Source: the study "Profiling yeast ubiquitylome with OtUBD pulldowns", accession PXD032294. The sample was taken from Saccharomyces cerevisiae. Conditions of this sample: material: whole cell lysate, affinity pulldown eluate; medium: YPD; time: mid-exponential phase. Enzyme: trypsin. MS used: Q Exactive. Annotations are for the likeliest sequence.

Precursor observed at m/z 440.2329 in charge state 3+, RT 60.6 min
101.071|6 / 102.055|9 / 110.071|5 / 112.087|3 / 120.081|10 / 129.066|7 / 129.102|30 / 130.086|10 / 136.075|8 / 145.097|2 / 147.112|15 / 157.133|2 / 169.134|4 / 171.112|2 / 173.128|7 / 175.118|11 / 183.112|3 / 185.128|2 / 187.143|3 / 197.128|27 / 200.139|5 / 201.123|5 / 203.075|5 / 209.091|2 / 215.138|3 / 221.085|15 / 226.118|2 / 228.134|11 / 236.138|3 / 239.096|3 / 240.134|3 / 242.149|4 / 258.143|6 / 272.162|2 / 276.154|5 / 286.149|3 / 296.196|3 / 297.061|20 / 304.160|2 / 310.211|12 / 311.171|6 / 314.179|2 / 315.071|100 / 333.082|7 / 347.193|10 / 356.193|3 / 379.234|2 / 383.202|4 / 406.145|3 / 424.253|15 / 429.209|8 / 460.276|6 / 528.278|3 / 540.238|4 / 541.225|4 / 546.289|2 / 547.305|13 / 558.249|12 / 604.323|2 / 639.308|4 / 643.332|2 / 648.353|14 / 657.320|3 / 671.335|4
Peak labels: 147.112: y(1), 276.154: y(2), 347.193: y(3), 460.276: y(4), 547.305: y(5), 648.353: y(6), 200.139: b(2), 314.179: b(3), 429.209: b(4), 558.249: b(5), 671.335: b(6), 129.102: y(1)-H2O, 130.086: y(1)-NH3, 258.143: y(2)-H2O, 183.112: b(2)-NH3, 540.238: b(5)-H2O, 541.225: b(5)-NH3, 102.055: imm. E
Call: KANDELTSLAEK
Estimated confidence: 0.99
Precursor error: -0.6 ppm
Intensity explained: 31%
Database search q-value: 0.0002
Species: Saccharomyces cerevisiae
Residues whose order the peaks leave open: K1-A2